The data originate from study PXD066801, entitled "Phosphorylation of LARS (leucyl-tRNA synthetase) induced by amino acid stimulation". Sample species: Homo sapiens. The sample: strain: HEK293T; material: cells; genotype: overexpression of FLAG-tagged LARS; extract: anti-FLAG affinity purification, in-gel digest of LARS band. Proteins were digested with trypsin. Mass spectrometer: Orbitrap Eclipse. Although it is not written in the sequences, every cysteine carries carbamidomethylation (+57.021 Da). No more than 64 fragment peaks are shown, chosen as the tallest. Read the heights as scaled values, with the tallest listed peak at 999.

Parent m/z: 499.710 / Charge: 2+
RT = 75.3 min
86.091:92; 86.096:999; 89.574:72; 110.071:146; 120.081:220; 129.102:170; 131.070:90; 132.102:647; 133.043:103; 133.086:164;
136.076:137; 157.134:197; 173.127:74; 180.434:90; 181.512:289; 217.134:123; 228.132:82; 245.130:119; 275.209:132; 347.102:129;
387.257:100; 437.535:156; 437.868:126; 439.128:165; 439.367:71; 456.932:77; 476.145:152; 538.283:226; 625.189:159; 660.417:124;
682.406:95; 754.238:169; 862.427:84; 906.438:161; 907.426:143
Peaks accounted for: 86.10: immonium L/I | 132.10: y1 | 133.04: immonium C(cam) | 136.08: immonium Y | 347.10: int CGE | 439.13: b3 | 476.15: int CGEE | 625.19: b5 | 754.24: b6
Top candidate: YDCGEEIL
Probability: 95%
Alternative assignments: n/a
Modifications: only the fixed ones; Chemical formula: C42H63N9O17S; Monoisotopic mass: 997.4063 Da; Intensity explained: 44%; Peptide ends: one end was not made by the enzyme